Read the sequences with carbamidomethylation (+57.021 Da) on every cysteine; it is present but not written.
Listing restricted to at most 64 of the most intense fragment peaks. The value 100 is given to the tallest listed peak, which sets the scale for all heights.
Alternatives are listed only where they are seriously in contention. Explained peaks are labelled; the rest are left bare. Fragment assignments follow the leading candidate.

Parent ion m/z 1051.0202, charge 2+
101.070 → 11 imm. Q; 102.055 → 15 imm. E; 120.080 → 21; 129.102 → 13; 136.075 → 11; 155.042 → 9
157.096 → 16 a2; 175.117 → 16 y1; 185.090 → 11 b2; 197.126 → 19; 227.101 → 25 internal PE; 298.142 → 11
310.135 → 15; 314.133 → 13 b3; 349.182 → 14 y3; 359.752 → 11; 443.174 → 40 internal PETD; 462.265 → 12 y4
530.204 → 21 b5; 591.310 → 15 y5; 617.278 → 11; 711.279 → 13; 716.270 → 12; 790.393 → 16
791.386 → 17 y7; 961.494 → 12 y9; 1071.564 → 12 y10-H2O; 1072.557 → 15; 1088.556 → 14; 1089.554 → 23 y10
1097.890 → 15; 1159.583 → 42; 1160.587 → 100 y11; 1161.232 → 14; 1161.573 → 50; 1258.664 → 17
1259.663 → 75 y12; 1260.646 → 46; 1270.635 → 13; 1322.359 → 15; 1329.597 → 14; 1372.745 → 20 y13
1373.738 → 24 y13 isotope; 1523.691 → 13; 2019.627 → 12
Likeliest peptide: SPETDAQLVAQAVAEQ[+0.9840]LSSR
Confidence: very strong, 99%
Precursor error: -3.6 ppm
Bonds covered: 13 of 19
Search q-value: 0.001
Protein: Small ribosomal subunit protein uS3 (rpsC, Q9L0D4)

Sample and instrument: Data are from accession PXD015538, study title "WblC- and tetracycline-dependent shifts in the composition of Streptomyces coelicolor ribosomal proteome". Sample from Streptomyces coelicolor A3(2). The study tests whether the antibiotic-responsive transcription factor WblC (WhiB7) changes the protein composition of ribosomes during tetracycline stress in Streptomyces coelicolor. 70S ribosome fractions from untreated wild type, tetracycline-treated wild type and tetracycline-treated ΔwblC cells were compared by label-free quantitative proteomics. Conditions of this sample: strain: A3(2); material: 70S ribosome fraction; genotype: wblC deletion mutant; treatment: tetracycline; dose: 0.25 µg/ml; time: 2 h. Proteins were cut into peptides with trypsin. MS instrument: Q Exactive | fragmentation: HCD.